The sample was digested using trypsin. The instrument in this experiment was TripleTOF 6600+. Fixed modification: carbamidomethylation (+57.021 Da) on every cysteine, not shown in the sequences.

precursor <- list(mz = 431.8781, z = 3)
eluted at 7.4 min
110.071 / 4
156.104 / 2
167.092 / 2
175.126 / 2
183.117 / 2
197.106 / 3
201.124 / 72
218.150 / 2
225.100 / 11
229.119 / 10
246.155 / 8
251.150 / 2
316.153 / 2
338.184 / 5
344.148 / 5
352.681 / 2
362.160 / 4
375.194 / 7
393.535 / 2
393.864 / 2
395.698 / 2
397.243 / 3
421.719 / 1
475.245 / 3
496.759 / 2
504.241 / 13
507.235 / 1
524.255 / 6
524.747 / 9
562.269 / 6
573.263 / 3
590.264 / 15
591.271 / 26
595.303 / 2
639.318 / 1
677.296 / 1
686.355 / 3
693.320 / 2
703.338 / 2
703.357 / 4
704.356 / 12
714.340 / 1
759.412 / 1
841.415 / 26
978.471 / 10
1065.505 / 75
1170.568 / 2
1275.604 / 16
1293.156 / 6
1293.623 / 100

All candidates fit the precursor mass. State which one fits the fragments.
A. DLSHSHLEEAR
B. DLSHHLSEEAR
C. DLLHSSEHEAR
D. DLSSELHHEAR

Best fit: B
Matches among the b and y ions: 11 for A, 15 for B, 5 for C and 7 for D.

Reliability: 0.99
What each peak is: [(110.07, "imm. H"), (201.12, "a2"), (229.12, "b2"), (246.16, "y2"), (251.15, "internal-HL"), (316.15, "b3"), (338.18, "internal-LSH"), (352.68, "y6²⁺"), (375.19, "y3"), (393.54, "y10³⁺"), (395.70, "b7²⁺"), (504.24, "y4"), (524.26, "y9-H2O²⁺"), (524.75, "b9²⁺"), (562.27, "a5"), (573.26, "y5-H2O"), (590.26, "b5"), (591.27, "y5"), (686.36, "y6-H2O"), (703.36, "b6"), (704.36, "y6"), (841.42, "y7"), (978.47, "y8"), (1065.51, "y9"), (1293.62, "precursor")]